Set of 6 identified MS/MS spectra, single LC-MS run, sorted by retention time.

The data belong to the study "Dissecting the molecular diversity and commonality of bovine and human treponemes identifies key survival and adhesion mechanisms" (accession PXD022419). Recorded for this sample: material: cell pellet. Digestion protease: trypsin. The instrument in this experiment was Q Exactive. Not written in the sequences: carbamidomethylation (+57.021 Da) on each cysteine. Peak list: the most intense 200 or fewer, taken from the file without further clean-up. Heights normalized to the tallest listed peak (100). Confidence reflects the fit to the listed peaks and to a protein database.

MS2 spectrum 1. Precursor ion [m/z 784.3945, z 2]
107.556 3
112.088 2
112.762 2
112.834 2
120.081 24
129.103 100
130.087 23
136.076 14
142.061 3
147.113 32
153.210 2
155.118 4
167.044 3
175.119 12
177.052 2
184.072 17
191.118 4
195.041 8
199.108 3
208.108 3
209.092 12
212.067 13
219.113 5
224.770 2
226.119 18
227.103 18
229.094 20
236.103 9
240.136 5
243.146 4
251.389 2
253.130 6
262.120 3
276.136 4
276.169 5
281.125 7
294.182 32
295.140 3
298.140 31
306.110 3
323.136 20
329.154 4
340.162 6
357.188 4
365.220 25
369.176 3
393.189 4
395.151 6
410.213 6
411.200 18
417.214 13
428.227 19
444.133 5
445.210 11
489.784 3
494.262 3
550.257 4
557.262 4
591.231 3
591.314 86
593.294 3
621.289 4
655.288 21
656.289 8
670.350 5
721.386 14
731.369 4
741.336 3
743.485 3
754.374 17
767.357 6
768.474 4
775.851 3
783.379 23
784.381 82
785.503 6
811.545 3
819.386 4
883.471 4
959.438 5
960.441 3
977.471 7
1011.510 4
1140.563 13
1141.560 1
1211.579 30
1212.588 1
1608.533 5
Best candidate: NNKAEEKYPEAFK
Match probability: 99%
Calculated monoisotopic mass: 1566.7678 Da; Error: +4.2 ppm; Share of listed intensity explained: 57%; Bond coverage: 10 of 12; From protein: DUF4398 domain-containing protein (HMPREF9195_01441, A0AA87NM54)
Annotation:
- y1, 147.113
- y2, 294.182
- y3, 365.220
- y4, 494.262
- y5, 591.314
- y6, 754.374
- y8, 1011.510
- y9, 1140.563
- y11++, 670.350
- b2, 229.094
- b3, 357.188
- b4, 428.227
- b5, 557.262
- b8, 977.471
- y1-H2O, 129.103
- y1-NH3, 130.087
- y2-H2O, 276.169
- y6-NH3++, 369.176
- b2-NH3, 212.067
- b3-NH3, 340.162
- b4-H2O, 410.213
- b4-NH3, 411.200
- internal-AF-CO, 191.118
- internal-PE-CO, 199.108
- internal-PE-H2O, 209.092
- internal-AF, 219.113
- internal-PE, 227.103
- internal-NK, 243.146
- internal-PEA, 298.140
- internal-PEAF, 445.210
- Imm-F, 120.081
- Imm-Y, 136.076
- y9 M+1, 1141.560

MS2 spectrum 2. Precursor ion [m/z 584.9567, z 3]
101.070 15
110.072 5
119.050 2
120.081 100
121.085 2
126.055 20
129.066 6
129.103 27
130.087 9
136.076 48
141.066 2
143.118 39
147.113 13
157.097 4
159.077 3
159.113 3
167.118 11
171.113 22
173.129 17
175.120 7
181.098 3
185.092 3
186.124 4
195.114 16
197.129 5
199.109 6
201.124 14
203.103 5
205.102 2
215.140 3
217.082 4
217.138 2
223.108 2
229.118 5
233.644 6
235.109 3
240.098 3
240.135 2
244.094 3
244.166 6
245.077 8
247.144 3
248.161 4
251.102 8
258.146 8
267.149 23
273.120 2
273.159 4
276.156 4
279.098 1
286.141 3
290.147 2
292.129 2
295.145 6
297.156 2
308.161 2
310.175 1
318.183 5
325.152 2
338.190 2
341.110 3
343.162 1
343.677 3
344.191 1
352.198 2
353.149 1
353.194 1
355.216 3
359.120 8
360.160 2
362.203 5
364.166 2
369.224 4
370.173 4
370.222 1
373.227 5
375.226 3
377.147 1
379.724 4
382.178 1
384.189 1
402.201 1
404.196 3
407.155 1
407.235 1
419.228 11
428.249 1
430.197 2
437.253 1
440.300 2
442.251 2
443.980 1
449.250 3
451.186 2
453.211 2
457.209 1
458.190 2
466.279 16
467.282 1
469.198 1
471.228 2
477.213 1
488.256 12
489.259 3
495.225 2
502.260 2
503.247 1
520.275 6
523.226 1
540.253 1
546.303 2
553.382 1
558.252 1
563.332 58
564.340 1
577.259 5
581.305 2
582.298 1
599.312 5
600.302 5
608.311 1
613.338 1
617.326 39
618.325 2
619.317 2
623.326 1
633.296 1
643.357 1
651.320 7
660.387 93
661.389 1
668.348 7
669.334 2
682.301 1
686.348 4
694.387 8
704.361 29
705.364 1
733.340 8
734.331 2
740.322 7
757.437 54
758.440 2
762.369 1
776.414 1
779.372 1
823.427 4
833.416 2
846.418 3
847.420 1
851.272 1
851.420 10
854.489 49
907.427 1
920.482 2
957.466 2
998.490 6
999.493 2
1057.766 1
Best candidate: KMLDYQQLDENVEK
Match probability: 90%
Calculated monoisotopic mass: 1751.8400 Da; Error: +4.7 ppm; Share of listed intensity explained: 16%; Bond coverage: 9 of 13; From protein: Tyrosine--tRNA ligase (tyrS, A0AA87NVM3)
Annotation:
- y1, 147.113
- y2, 276.156
- y3, 375.226
- y6, 733.340
- y7, 846.418
- b3, 373.227
- b4, 488.256
- b5, 651.320
- b6, 779.372
- y1-H2O, 129.103
- y1-NH3, 130.087
- y2-H2O, 258.146
- y5-H2O, 600.302
- y11-NH3++, 682.301
- b3-H2O, 355.216
- b4-NH3, 471.228
- a5, 623.326
- Imm-Q, 101.070
- Imm-Y, 136.076
- b4 M+1, 489.259
- y7 M+1, 847.420
Further peaks fit a co-eluting peptide: AVFFSPTGNTK [z=2] - b2 171.113, y2 248.161, b3 318.183, y3 362.203, y4 419.228, y5 520.275, y6 617.326, y7 704.361

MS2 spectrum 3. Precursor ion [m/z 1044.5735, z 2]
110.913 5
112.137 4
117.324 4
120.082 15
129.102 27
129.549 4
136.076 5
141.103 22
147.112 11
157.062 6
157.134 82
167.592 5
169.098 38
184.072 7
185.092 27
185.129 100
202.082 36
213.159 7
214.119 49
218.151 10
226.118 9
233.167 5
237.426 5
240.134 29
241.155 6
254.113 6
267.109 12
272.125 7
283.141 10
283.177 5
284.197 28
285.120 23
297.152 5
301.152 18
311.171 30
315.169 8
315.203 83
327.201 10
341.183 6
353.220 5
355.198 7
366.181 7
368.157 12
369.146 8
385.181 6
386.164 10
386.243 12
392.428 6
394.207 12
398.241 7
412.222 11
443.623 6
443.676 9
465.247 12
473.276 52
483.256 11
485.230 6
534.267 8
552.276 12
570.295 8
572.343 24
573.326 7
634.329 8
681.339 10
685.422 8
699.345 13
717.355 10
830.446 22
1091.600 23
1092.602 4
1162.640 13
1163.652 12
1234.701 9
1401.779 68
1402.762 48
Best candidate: AIVNSTTPAAATASFIVSAPAK
Match probability: 99%
Calculated monoisotopic mass: 2087.1263 Da; Error: +3.0 ppm; Share of listed intensity explained: 69%; Bond coverage: 13 of 21; From protein: Fibronectin type-III domain-containing protein (HMPREF9195_00674, A0AA87NW58)
Annotation:
- y1, 147.112
- y2, 218.151
- y3, 315.203
- y4, 386.243
- y5, 473.276
- y6, 572.343
- y7, 685.422
- y11, 1091.600
- y12, 1162.640
- y15, 1401.779
- b2, 185.129
- b3, 284.197
- b4, 398.241
- y1-H2O, 129.102
- a2, 157.134
- internal-PA-CO, 141.103
- internal-PA, 169.098
- internal-NS-H2O, 184.072
- internal-NS, 202.082
- internal-IV, 213.159
- internal-VN, 214.119
- internal-PAA, 240.134
- internal-VNS-H2O, 283.141
- internal-VNS, 301.152
- internal-PAAA, 311.171
- internal-AAAT, 315.169
- internal-IVN, 327.201
- internal-TPAA, 341.183
- internal-VSAP, 355.198
- internal-PAAAT, 412.222
- internal-PAAATA, 483.256
- Imm-F, 120.082
- y11 M+1, 1092.602
- y12 M+1, 1163.652

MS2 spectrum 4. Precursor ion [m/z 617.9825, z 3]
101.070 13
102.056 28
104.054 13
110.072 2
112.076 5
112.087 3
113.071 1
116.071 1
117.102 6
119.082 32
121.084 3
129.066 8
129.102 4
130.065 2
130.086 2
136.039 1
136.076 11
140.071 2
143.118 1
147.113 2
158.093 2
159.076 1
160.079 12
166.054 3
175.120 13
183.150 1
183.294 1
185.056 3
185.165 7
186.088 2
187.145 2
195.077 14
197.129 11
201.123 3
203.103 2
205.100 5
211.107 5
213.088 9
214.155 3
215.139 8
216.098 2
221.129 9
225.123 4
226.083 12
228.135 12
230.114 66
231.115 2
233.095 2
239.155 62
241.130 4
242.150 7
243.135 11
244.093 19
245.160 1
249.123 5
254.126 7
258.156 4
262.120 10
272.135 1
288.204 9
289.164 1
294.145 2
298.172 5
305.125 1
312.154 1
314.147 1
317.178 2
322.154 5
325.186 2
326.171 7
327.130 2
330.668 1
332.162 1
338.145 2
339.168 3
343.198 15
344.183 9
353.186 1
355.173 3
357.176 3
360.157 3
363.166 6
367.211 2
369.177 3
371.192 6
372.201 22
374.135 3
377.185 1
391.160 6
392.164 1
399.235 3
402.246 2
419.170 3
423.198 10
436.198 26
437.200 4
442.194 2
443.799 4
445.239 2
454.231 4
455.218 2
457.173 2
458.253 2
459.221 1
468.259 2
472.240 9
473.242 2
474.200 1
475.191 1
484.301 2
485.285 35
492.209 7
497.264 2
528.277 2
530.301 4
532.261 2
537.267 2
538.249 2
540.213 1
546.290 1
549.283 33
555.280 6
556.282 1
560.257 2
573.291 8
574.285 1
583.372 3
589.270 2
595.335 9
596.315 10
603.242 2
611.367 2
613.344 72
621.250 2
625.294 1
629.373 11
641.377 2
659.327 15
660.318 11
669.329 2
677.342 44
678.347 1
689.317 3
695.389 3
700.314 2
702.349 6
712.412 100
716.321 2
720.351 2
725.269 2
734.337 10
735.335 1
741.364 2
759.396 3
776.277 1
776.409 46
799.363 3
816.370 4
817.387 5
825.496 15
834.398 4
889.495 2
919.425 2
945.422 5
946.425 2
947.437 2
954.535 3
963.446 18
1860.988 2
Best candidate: TQLETFNEIVQLNRM[+15.9949]
Match probability: 99%
Calculated monoisotopic mass: 1850.9196 Da; Error: +3.2 ppm; Share of listed intensity explained: 55%; Bond coverage: 13 of 14; From protein: Benzoyl-CoA reductase, subunit C (HMPREF9195_01437, A0AA87NRR8)
Annotation:
- y1, 166.054
- y2, 322.154
- y3, 436.198
- y4, 549.283
- y5, 677.342
- y6, 776.409
- y7, 889.495
- b2, 230.114
- b3, 343.198
- b4, 472.240
- b5, 573.291
- b6, 720.351
- b7, 834.398
- b8, 963.446
- y2-CH4SO, 258.156
- y2-NH3, 305.125
- y3-CH4SO, 372.201
- y3-NH3, 419.170
- y4-CH4SO, 485.285
- y4-NH3, 532.261
- y5-CH4SO, 613.344
- y5-NH3, 660.318
- y6-CH4SO, 712.412
- y7-CH4SO, 825.496
- y8-CH4SO, 954.535
- b2-NH3, 213.088
- b3-H2O, 325.186
- b3-NH3, 326.171
- b4-H2O, 454.231
- b4-NH3, 455.218
- b5-H2O, 555.280
- b6-H2O, 702.349
- internal-NEI-H2O, 339.168
- internal-LET, 344.183
- internal-NEI, 357.176
- internal-TFN, 363.166
- internal-QLE, 371.192
- internal-FNE, 391.160
- internal-ETFN, 492.209
- Imm-Q, 101.070
- Imm-E, 102.056
- Imm-M, 104.054
- Imm-R-NH3, 112.087
- b2 M+1, 231.115
- internal-FNE M+1, 392.164
- y3 M+1, 437.200
- b4 M+1, 473.242
- b5-H2O M+1, 556.282
- y5 M+1, 678.347

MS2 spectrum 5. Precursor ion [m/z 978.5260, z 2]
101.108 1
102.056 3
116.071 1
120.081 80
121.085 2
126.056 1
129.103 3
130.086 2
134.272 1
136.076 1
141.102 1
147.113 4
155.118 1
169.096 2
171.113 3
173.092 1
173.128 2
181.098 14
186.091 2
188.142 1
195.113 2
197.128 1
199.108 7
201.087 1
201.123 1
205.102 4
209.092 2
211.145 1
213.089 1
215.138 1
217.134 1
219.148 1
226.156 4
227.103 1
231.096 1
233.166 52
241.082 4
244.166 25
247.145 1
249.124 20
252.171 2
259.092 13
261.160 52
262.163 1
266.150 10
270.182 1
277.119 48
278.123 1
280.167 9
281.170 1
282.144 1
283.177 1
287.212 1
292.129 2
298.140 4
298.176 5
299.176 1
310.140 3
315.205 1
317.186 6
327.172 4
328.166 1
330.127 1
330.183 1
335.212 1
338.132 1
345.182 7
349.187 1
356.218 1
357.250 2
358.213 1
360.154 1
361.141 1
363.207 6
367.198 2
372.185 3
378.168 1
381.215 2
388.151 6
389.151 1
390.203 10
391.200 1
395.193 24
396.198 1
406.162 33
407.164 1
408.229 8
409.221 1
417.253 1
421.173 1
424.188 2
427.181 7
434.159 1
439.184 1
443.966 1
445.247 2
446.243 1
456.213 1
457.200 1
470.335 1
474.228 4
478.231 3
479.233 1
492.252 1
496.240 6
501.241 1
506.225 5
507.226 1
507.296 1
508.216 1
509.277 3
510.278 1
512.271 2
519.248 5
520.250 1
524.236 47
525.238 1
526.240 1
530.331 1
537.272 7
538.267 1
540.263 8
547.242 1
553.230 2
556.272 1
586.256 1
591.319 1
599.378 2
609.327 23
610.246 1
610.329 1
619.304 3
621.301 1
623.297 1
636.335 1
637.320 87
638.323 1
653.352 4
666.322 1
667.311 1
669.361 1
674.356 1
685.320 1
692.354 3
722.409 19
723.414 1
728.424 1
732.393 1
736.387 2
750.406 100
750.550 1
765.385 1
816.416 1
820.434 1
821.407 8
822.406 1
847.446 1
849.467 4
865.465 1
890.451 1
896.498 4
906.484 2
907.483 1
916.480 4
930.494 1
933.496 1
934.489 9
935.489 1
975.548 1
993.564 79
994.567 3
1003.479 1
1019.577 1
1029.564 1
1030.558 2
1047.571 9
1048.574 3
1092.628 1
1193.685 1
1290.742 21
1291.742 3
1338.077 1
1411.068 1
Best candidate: FLFEEPTVPPAEEIIPK
Match probability: 99%
Calculated monoisotopic mass: 1955.0292 Da; Error: +4.2 ppm; Share of listed intensity explained: 58%; Bond coverage: 13 of 16; From protein: Glutamate--tRNA ligase (gltX, A0AA87NMK8)
Annotation:
- y1, 147.113
- y2, 244.166
- y3, 357.250
- y4, 470.335
- y5, 599.378
- y6, 728.424
- y9, 993.564
- y10, 1092.628
- y11, 1193.685
- y12, 1290.742
- b2, 261.160
- b3, 408.229
- b4, 537.272
- y1-H2O, 129.103
- y1-NH3, 130.086
- y2-H2O, 226.156
- y9-H2O, 975.548
- a2, 233.166
- a4, 509.277
- internal-PPA, 266.150
- internal-PTV-H2O, 280.167
- internal-PAE, 298.140
- internal-PTV, 298.176
- internal-AEE, 330.127
- internal-EII, 356.218
- internal-FEE-H2O, 388.151
- internal-LFE, 390.203
- internal-PPAE, 395.193
- internal-FEE, 406.162
- internal-PAEE, 427.181
- internal-LFEE, 519.248
- internal-PPAEE, 524.236
- internal-PPAEEI, 637.320
- internal-PAEEII, 653.352
- Imm-K, 101.108
- Imm-E, 102.056
- Imm-F, 120.081
- Imm-F M+1, 121.085
- b2 M+1, 262.163
- internal-PTV-H2O M+1, 281.170
- internal-PTV M+1, 299.176
- internal-FEE-H2O M+1, 389.151
- internal-PPAE M+1, 396.198
- internal-FEE M+1, 407.164
- a4 M+1, 510.278
- internal-LFEE M+1, 520.250
- internal-PPAEE M+1, 525.238
- internal-PPAEEI M+1, 638.323
- y9 M+1, 994.567
- y12 M+1, 1291.742

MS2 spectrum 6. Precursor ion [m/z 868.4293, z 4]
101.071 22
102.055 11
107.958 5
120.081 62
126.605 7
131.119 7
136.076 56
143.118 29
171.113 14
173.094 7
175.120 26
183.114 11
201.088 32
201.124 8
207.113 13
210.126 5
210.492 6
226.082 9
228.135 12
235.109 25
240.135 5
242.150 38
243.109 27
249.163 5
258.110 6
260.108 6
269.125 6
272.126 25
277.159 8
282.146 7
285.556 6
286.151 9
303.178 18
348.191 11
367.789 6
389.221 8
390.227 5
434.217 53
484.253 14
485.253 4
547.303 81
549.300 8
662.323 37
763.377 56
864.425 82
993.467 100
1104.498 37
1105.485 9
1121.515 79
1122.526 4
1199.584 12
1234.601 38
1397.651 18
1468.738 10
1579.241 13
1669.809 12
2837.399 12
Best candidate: GLNQASTNASNGISFIQVAEAYLQETTDIMQR
Match probability: 90%
Calculated monoisotopic mass: 3469.6784 Da; Error: +2.8 ppm; Share of listed intensity explained: 85%; Bond coverage: 12 of 31; From protein: Flagellin (HMPREF9195_00384, A0AA87NTH9)
Annotation:
- y1, 175.120
- y2, 303.178
- y3, 434.217
- y4, 547.303
- y5, 662.323
- y6, 763.377
- y7, 864.425
- y8, 993.467
- y9, 1121.515
- y10, 1234.601
- b2, 171.113
- b5, 484.253
- y2-NH3, 286.151
- y9-NH3, 1104.498
- a2, 143.118
- internal-IS-H2O, 183.114
- internal-AE, 201.088
- internal-IS, 201.124
- internal-SF-CO, 207.113
- internal-LN, 228.135
- internal-SF, 235.109
- internal-IQ, 242.150
- internal-NQ, 243.109
- internal-QE, 258.110
- internal-MQ, 260.108
- internal-AEA, 272.126
- internal-ISF, 348.191
- internal-FIQ, 389.221
- Imm-Q, 101.071
- Imm-E, 102.055
- Imm-F, 120.081
- Imm-Y, 136.076
- internal-FIQ M+1, 390.227
- b5 M+1, 485.253
- y9 M+1, 1122.526